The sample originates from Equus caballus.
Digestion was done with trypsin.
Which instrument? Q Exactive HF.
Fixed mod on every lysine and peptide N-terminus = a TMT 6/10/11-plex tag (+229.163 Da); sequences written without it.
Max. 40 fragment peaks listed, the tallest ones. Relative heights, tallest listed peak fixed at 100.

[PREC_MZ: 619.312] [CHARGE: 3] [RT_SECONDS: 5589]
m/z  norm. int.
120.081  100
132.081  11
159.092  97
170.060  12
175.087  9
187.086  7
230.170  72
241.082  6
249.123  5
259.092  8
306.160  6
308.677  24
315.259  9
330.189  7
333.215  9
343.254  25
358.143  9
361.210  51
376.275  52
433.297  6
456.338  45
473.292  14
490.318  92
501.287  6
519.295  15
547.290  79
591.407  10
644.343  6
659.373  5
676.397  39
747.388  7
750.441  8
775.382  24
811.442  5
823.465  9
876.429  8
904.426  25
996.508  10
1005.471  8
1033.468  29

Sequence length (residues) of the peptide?
Length: 10 residues.

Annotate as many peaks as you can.
mz,ion
376.275,y1
490.318,y2
676.397,y3
823.465,y4
361.210,b1
547.290,b2
644.343,b3
775.382,b4
904.426,b5
1033.468,b6
473.292,y2-NH3
659.373,y3-NH3
330.189,y3-NH3++
333.215,a1
519.295,a2
747.388,a4
876.429,a5
1005.471,a6
241.082,int EE-H2O
259.092,int EE
358.143,int PME
120.081,F immonium
159.092,W immonium
230.170,tag ion

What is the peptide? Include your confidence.
  MWPMEEFWNK (0.99)